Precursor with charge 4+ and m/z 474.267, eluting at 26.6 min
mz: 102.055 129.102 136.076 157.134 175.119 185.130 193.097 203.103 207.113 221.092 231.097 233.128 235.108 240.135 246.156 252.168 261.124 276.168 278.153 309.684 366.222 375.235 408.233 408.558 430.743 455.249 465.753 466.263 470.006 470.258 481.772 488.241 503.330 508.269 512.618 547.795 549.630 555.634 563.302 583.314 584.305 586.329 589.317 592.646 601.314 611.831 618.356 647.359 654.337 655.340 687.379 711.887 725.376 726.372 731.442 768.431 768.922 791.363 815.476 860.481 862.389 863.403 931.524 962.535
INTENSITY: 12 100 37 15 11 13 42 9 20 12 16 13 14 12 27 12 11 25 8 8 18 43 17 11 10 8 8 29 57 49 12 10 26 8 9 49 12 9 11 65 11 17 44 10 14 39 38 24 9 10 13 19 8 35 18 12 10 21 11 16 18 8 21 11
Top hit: KTEIEKAYAELDKVTR
Match confidence: fairly high
Mods: none; Elemental formula: C83H140N22O28; Calculated monoisotopic mass: 1893.0207 Da; Bond coverage: 15 of 15; Taxon: Akkermansia muciniphila; Precursor neutral mass: 1893.039 Da; Order not fixed by the main ion series: none
Ion assignments:
583.31 → y10^2
470.01 → precursor-NH3^4
547.80 → y9^2
589.32 → y15^3
375.24 → y3
618.36 → y5
136.08 → imm(Y)
466.26 → y8^2
503.33 → y4
276.17 → y2
647.36 → y11^2
931.52 → y8
207.11 → internal AY-CO
711.89 → y12^2
731.44 → y6
366.22 → y6^2
231.10 → internal TE
860.48 → y7
601.31 → b5
235.11 → internal AY
102.06 → imm(E)
768.43 → y13^2
252.17 → y4^2
175.12 → y1
430.74 → y7^2
512.62 → y13^3
203.10 → internal TE-CO
555.63 → y14^3
455.25 → b4-NH3
309.68 → y5^2
Looks chimeric with: IAGEVKDFDPAPYFKTPKDAR, 5+, precursor 473.85. Ions: b2 185.13, y2 246.16, b5 470.26, y5 586.33, y6 687.38, y7 815.48, y8 962.54

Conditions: The sample material stems from Akkermansia muciniphila ATCC BAA-835. Proteolysis was carried out with trypsin. The measurements used Orbitrap Exploris 480 as the mass spectrometer and HCD for fragmentation.